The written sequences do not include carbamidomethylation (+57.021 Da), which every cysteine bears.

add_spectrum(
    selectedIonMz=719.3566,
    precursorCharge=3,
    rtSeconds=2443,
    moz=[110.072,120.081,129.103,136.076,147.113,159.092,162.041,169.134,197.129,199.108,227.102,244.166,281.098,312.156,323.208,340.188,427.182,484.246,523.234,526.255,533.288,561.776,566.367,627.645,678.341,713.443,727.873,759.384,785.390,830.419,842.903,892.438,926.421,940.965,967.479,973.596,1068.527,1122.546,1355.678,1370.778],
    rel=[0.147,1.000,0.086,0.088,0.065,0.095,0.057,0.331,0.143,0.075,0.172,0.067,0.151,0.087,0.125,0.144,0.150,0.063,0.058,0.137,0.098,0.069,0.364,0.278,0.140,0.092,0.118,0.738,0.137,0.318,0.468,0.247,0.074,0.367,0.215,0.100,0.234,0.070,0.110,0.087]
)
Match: AGFPVDDVSSITHAPEMLGGR
Reliability: 90%
Runners-up: -
Molecular formula: C93H146N26O31S
Matched intensity: 76%
Bonds covered: 11 of 20
Measured neutral mass: 2155.048 Da
Termini: one end was not made by the enzyme
Peak labels: imm. H at 110.072; imm. F at 120.081; PV-CO internal at 169.134; PV internal at 197.129; PE-CO internal at 199.108; PE internal at 227.102; PVD internal at 312.156; PVDD internal at 427.182; y9++ at 484.246; y10-NH3++ at 526.255; y5 at 533.288; y18+++ at 627.645; y13++ at 678.341; y14++ at 727.873; y7 at 759.384; y15++ at 785.390; y8 at 830.419; y16++ at 842.903; y17++ at 892.438; y18++ at 940.965; y9 at 967.479; y10 at 1068.527; y13 at 1355.678

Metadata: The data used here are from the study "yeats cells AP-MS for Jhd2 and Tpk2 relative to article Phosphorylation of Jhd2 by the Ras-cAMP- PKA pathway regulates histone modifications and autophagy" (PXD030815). Species of origin: Saccharomyces cerevisiae. The sample: material: affinity-purified protein complexes from cell lysate; medium: YPD rich medium; time: grown to OD600 1.0; extract: anti-FLAG or IgG bead affinity purification, on-bead trypsin digest. Protein digestion was performed with trypsin. Spectra were acquired by HCD fragmentation; the instrument was Q Exactive HF.